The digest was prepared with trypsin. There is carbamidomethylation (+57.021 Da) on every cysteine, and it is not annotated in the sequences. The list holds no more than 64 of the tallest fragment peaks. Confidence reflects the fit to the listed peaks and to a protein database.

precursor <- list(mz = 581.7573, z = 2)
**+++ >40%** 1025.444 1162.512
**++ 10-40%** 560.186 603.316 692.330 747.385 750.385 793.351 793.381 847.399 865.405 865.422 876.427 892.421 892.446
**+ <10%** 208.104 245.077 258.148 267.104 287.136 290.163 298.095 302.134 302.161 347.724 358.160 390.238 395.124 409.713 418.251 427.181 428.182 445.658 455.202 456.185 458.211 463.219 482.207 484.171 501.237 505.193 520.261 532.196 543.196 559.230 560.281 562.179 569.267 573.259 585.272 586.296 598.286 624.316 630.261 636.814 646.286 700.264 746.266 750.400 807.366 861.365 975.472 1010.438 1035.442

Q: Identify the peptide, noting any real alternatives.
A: HCDFWLER
Probability: 99%
Competing matches: none found

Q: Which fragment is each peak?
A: 287.136 (y2-NH3); 298.095 (b2); 302.161 (y4^2+); 532.196 (a4); 560.186 (b4); 586.296 (y4-NH3); 603.316 (y4); 746.266 (b5); 750.400 (y5); 847.399 (y6-H2O); 865.422 (y6); 1025.444 (y7)